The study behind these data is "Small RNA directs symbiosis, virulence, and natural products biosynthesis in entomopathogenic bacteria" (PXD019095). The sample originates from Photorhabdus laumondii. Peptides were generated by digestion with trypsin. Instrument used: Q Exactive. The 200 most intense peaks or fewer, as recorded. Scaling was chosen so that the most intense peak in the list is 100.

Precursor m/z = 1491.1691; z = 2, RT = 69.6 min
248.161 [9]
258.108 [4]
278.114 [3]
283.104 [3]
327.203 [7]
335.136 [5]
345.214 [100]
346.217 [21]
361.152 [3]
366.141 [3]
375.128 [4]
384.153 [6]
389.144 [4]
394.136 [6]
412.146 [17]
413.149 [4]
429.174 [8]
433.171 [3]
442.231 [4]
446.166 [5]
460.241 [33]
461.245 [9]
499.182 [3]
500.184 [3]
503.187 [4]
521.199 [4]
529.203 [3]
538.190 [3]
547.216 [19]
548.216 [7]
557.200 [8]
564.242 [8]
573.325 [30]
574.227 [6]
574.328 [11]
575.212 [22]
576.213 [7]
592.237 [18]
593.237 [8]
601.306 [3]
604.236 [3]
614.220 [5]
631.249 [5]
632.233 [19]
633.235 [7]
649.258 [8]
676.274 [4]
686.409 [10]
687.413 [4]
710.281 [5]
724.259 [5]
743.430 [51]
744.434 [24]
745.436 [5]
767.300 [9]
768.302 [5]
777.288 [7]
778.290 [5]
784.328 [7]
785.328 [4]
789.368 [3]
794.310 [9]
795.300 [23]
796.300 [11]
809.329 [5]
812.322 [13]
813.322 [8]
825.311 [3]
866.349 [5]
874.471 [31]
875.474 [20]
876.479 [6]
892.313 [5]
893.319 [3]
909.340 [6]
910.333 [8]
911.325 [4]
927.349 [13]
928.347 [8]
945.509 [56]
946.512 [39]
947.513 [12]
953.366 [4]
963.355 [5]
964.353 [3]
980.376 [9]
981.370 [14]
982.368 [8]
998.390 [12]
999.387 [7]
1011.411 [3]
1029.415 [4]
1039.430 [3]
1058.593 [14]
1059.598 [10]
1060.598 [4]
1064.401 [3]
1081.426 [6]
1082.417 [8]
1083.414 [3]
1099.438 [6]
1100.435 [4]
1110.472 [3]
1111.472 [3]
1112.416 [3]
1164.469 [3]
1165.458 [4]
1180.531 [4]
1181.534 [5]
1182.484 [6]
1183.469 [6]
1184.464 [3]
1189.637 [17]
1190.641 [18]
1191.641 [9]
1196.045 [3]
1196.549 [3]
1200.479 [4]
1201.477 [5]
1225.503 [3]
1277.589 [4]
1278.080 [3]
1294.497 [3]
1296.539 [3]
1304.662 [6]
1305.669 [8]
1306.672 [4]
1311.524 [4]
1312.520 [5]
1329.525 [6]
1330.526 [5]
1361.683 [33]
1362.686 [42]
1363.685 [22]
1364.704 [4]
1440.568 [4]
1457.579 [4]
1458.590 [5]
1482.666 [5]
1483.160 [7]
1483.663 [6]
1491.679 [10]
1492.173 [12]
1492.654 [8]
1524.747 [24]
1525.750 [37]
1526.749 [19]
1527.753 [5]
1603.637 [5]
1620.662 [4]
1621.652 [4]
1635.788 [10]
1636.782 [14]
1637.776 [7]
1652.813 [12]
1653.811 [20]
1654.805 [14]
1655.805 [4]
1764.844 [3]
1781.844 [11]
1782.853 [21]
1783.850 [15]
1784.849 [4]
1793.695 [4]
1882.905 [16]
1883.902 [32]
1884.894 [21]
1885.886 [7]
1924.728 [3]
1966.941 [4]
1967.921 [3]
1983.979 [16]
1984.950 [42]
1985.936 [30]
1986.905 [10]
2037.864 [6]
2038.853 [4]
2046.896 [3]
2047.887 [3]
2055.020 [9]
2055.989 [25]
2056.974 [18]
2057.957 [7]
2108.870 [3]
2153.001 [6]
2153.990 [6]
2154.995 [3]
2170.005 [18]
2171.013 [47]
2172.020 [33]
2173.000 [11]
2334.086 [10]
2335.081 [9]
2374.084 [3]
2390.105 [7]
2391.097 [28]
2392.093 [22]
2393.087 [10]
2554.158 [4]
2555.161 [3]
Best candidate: AGEGNYGYN[Deamidated]ATTEQYGDMIAMGILDPTK, firm, 98%
Mods: deamidation on N9 | Monoisotopic mass: 2980.3107 Da | Precursor mass error: +4.4 ppm | Matched intensity: 65% | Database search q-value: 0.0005 | Species: Photorhabdus laumondii | Residues whose order the peaks leave open: A1-E3, G4-N5, T27-K28
Annotation:
m/z 248.161: y2
m/z 258.108: b3
m/z 278.114: int NY
m/z 327.203: y3-18
m/z 335.136: int GNY
m/z 345.214: y3
m/z 346.217: y3+i
m/z 384.153: int YGY
m/z 412.146: b5-17
m/z 413.149: b5-17+i
m/z 429.174: b5
m/z 442.231: y4-18
m/z 460.241: y4
m/z 461.245: y4+i
m/z 499.182: int YGYN[Deamidated]
m/z 564.242: a6
m/z 573.325: y5
m/z 574.227: b6-18
m/z 574.328: y5+i
m/z 575.212: b6-17
m/z 576.213: b6-17+i
m/z 592.237: b6
m/z 593.237: b6+i
m/z 631.249: b7-18
m/z 632.233: b7-17
m/z 633.235: b7-17+i
m/z 649.258: b7
m/z 686.409: y6
m/z 687.413: y6+i
m/z 743.430: y7
m/z 744.434: y7+i
m/z 745.436: y7+2i
m/z 784.328: a8
m/z 785.328: a8+i
m/z 794.310: b8-18
m/z 795.300: b8-17
m/z 796.300: b8-17+i
m/z 812.322: b8
m/z 813.322: b8+i
m/z 874.471: y8
m/z 875.474: y8+i
m/z 876.479: y8+2i
m/z 909.340: b9-18
m/z 927.349: b9
m/z 928.347: b9+i
m/z 945.509: y9
m/z 946.512: y9+i
m/z 947.513: y9+2i
m/z 980.376: b10-18
m/z 998.390: b10
m/z 999.387: b10+i
m/z 1058.593: y10
m/z 1059.598: y10+i
m/z 1060.598: y10+2i
m/z 1081.426: b11-18
m/z 1082.417: b11-17
m/z 1083.414: b11-17+i
m/z 1099.438: b11
m/z 1100.435: b11+i
m/z 1189.637: y11
m/z 1190.641: y11+i
m/z 1191.641: y11+2i
m/z 1200.479: b12
m/z 1201.477: b12+i
m/z 1304.662: y12
m/z 1305.669: y12+i
m/z 1306.672: y12+2i
m/z 1311.524: b13-18
m/z 1312.520: b13-18+i
m/z 1329.525: b13
m/z 1330.526: b13+i
m/z 1361.683: y13
m/z 1362.686: y13+i
m/z 1363.685: y13+2i
m/z 1364.704: y13+3i
m/z 1440.568: b14-17
m/z 1457.579: b14
m/z 1458.590: b14+i
m/z 1524.747: y14
m/z 1525.750: y14+i
m/z 1526.749: y14+2i
m/z 1527.753: y14+3i
m/z 1635.788: y15-17
m/z 1636.782: y15-17+i
m/z 1637.776: y15-17+2i
m/z 1652.813: y15
m/z 1653.811: y15+i
m/z 1654.805: y15+2i
m/z 1655.805: y15+3i
m/z 1781.844: y16
m/z 1782.853: y16+i
m/z 1783.850: y16+2i
m/z 1784.849: y16+3i
m/z 1882.905: y17
m/z 1883.902: y17+i
m/z 1884.894: y17+2i
m/z 1885.886: y17+3i
m/z 2170.005: y20
m/z 2390.105: y22